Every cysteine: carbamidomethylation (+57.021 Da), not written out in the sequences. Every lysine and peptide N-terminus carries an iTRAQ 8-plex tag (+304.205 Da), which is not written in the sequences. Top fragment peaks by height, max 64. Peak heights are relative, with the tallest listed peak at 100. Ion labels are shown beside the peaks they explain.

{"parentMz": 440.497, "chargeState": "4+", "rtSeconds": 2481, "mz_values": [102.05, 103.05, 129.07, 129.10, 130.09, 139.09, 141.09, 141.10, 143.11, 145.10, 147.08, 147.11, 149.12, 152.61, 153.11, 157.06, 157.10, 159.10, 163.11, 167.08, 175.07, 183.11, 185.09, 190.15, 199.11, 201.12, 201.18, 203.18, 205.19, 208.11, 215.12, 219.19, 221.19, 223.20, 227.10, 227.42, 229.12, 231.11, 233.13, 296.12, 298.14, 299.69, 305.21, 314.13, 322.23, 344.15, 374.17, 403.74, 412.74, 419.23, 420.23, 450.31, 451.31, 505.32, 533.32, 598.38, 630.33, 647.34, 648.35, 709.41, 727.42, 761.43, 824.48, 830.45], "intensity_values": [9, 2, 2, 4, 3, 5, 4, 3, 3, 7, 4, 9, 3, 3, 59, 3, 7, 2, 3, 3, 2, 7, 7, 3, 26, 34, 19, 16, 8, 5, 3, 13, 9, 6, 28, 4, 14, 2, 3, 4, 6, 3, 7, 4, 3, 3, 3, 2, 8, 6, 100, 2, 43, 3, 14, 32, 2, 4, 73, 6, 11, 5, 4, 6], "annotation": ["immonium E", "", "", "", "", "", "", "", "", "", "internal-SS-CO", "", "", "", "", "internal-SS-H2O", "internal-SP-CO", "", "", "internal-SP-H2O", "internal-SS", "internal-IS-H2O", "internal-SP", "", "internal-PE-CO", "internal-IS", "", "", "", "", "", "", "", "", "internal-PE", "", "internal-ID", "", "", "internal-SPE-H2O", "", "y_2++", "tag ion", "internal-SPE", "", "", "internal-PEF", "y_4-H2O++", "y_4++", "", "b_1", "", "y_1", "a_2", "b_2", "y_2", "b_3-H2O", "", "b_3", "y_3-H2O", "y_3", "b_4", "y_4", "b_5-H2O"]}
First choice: DIDISSPEFK - very high
Modifications: only the fixed ones
Intensity explained: 68%
Bond coverage: 8 of 9
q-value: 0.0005
Protein match: AHNAK nucleoprotein (AHNAK, A0A452EQJ4)
Precursor neutral mass: 1757.959 Da

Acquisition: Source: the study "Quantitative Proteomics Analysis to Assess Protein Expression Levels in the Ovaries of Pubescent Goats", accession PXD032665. The material is from Capra hircus. Sample conditions: strain: Anhui white goat; material: ovary; itraq mix: prepubertal and pubertal ovaries. Protease: trypsin. Mass spectrometer used: Q Exactive HF.